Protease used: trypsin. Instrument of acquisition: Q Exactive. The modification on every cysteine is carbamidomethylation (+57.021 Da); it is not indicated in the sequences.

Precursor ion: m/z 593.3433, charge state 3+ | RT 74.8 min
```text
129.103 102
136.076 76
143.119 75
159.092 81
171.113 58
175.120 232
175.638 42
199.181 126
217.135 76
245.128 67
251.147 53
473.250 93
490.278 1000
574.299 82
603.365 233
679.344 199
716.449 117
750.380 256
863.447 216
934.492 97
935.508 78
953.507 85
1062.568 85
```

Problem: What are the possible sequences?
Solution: DALHLEALAQLIPFAR, probability 99%

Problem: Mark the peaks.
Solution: y1 175.120, PF-CO internal 217.135, PF internal 245.128, y4-NH3 473.250, y4 490.278, y5 603.365, b6 679.344, y6 716.449, b7 750.380, b9 934.492, b10 1062.568

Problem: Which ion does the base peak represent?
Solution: The signal at m/z 490.278 is annotated y4: the last 4 residues (PFAR), charge 1+.

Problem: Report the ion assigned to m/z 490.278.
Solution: The ion at m/z 490.278 is y4, corresponding to the last 4 residues (PFAR), charge 1+.